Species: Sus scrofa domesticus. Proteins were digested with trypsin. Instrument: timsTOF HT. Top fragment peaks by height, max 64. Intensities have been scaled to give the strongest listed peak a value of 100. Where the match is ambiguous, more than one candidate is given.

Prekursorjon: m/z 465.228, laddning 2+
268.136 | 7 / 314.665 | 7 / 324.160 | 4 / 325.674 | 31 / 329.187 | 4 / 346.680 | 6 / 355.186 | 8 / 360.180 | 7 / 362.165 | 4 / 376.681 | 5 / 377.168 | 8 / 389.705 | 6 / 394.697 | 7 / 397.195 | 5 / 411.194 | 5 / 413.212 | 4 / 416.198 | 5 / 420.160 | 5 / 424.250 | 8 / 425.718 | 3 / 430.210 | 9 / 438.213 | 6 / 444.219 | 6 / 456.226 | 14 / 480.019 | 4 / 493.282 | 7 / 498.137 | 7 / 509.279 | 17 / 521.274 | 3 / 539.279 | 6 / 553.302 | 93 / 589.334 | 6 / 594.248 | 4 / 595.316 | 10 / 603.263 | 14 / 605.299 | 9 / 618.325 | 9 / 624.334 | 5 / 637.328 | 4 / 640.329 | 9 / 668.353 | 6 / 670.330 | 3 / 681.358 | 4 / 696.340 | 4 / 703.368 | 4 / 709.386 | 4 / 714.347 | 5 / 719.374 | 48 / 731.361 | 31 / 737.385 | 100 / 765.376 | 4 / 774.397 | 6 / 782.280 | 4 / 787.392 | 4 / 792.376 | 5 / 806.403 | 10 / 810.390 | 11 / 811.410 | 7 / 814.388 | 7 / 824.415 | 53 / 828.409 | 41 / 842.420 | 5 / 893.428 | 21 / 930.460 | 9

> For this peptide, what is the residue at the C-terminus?
It is serine (S).

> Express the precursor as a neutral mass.
928.441 Da, obtained as 2 × (m/z − 1.00728).

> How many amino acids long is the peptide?
9 amino acid residues.

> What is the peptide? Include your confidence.
- TPKPEPSSS [99%]

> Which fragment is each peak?
b6++ 325.674, y4 377.168, b4 424.250, prec-H2O++ 456.226, b5 553.302, y6 603.263, a7 709.386, b7-H2O 719.374, y7 731.361, b7 737.385, b8-H2O 806.403, y8-H2O 810.390, b8 824.415, y8 828.409

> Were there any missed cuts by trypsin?
The peptide contains none.

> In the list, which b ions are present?
b4, b5, b6, b7 and b8.

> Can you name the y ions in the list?
y4, y6, y7 and y8.

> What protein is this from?
Apolipoprotein C-III (APOC3, P27917), residues 88 to 96.